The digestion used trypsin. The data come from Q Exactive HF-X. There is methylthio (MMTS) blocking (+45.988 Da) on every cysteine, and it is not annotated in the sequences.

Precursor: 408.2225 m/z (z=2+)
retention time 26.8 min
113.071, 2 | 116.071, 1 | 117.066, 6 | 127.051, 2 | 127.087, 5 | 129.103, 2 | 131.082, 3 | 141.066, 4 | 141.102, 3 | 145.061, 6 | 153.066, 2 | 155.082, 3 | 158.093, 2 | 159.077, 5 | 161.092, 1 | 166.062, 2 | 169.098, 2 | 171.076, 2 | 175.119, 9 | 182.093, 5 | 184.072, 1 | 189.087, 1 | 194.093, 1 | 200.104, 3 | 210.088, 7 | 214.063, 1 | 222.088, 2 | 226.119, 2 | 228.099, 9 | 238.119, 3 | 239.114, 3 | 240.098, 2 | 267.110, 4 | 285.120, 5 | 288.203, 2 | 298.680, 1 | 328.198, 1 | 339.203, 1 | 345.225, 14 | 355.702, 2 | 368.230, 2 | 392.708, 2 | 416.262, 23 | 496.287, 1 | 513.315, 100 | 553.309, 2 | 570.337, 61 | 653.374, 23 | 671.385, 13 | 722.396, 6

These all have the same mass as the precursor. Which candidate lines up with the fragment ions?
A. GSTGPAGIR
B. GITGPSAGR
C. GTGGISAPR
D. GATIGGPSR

A, i.e. GSTGPAGIR. Matched b and y ions: 8 for A, 1 for B, 2 for C and 1 for D.

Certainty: confident
Peak assignments: {"y1": 175.12, "y2": 288.20, "y3": 345.23, "y4": 416.26, "y5": 513.32, "y6": 570.34, "y7": 671.39, "b2": 145.06, "y1-NH3": 158.09, "y3-NH3": 328.20, "y5-NH3": 496.29, "y6-NH3": 553.31, "y7-H2O": 653.37, "b2-H2O": 127.05, "b3-H2O": 228.10, "b4-H2O": 285.12, "a2": 117.07, "internal-GP-CO": 127.09, "internal-TG-CO": 131.08, "internal-TG-H2O": 141.07, "internal-PA-CO": 141.10, "internal-GP": 155.08, "internal-TG": 159.08, "internal-ST-CO": 161.09, "internal-PA": 169.10, "internal-ST-H2O": 171.08, "internal-ST": 189.09, "internal-GPA": 226.12, "internal-PAGI": 339.20}